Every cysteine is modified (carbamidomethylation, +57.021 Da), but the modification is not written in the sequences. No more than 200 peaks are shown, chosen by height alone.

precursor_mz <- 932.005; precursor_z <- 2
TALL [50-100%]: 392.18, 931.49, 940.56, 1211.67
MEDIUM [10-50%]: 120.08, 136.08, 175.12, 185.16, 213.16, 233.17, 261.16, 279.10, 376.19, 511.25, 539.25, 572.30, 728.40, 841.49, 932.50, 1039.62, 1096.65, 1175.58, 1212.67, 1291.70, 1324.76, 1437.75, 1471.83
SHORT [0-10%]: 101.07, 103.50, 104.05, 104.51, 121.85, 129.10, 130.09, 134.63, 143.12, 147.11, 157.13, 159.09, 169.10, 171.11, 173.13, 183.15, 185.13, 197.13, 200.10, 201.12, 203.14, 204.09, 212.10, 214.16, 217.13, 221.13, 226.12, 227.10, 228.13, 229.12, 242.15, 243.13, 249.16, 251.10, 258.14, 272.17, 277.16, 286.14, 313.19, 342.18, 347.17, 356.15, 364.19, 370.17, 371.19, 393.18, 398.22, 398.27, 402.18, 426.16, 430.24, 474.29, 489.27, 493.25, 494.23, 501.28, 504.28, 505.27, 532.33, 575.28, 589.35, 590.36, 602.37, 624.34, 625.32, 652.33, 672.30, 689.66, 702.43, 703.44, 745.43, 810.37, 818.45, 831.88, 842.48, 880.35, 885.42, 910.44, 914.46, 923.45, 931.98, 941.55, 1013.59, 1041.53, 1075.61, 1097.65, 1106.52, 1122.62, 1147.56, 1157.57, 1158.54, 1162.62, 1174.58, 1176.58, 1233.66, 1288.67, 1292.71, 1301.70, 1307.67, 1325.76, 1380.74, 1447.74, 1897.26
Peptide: YDLFIDGVVIRPNSALA
How sure: 99%
Not ruled out: none found
Mods: none; Elemental formula: C86H135N21O25; Theoretical neutral mass: 1861.9938 Da; Share of listed intensity explained: 57%; Bonds covered: 11 of 16; Measured neutral mass: 1861.995 Da; Residues the ladder does not order: Y1-D2, P12-A15, L16-A17
Identified fragments: 203.14 (y2+), 572.30 (y6+), 728.40 (y7+), 841.49 (y8+), 940.56 (y9+), 1039.62 (y10+), 1096.65 (y11+), 1211.67 (y12+), 1324.76 (y13+), 1471.83 (y14+), 279.10 (b2+), 392.18 (b3+), 539.25 (b4+), 652.33 (b5+), 923.45 (b8+), 1291.70 (b11+), 185.13 (y2-H2O+), 251.10 (a2+), 364.19 (a3+), 511.25 (a4+), 624.34 (a5+), 185.16 (internal VI-CO), 201.12 (internal DL-CO), 212.10 (internal PN), 213.16 (internal VI), 229.12 (internal DL), 233.17 (internal LF-CO), 261.16 (internal LF), 286.14 (internal IDG), 370.17 (internal PNSA), 371.19 (internal DGVV), 376.19 (internal DLF), 120.08 (immonium F), 136.08 (immonium Y), 214.16 (internal VI isotope), 393.18 (b3+ isotope), 842.48 (y8+ isotope), 1097.65 (y11+ isotope), 1212.67 (y12+ isotope), 1292.71 (b11+ isotope), 1325.76 (y13+ isotope)

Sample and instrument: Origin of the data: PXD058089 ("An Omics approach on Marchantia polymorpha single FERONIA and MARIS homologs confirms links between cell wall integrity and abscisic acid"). Source organism: Marchantia polymorpha. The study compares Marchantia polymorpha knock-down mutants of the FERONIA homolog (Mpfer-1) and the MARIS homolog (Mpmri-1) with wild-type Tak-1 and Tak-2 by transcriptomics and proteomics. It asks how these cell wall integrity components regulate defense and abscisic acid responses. The sample: run type: fraction series; material: thallus with rhizoids; pooled conditions: Tak-1, Tak-2, Mpfer-1, Mpmri-1; extract: strong cation exchange fractionation; fraction: SCX fraction 7. Digestion of the proteins employed trypsin. How were the spectra acquired? On Q Exactive Plus, using HCD.